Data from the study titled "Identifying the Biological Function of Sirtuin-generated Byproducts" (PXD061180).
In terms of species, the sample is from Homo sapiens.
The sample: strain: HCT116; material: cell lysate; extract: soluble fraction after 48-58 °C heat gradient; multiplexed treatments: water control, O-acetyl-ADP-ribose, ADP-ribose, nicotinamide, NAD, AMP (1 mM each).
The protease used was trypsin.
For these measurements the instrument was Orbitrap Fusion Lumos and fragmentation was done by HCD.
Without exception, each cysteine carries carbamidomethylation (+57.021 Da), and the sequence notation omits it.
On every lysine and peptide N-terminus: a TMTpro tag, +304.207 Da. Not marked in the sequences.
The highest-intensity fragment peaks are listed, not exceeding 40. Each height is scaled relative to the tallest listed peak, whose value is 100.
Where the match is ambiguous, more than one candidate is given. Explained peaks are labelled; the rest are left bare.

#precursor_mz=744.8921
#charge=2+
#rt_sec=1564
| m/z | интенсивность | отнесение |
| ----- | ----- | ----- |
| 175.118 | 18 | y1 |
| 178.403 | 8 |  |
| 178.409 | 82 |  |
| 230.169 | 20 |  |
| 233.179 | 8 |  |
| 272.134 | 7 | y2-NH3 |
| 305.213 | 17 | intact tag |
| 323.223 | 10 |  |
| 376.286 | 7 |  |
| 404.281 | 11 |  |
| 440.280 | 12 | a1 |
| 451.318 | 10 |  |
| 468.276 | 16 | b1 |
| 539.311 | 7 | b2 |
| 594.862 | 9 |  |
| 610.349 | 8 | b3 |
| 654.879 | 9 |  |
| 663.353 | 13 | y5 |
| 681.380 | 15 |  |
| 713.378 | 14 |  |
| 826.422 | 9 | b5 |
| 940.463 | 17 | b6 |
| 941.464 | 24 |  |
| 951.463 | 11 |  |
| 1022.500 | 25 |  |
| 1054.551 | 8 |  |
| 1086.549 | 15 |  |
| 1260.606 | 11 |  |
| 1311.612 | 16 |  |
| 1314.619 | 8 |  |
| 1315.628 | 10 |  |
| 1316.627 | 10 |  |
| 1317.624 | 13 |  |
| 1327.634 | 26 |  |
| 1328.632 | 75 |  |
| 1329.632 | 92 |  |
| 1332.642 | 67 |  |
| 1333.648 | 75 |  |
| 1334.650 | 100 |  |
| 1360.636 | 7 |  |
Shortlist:
  YAASENIFNR 90%
Theoretical neutral mass: 1487.7693 Da | Precursor mass error: +0.2 ppm | Explained intensity: 14% | Bonds covered: 6 of 9 | Protein: Serine/threonine-protein phosphatase 4 regulatory subunit 1 (PPP4R1, Q8TF05) | Residues: 54-63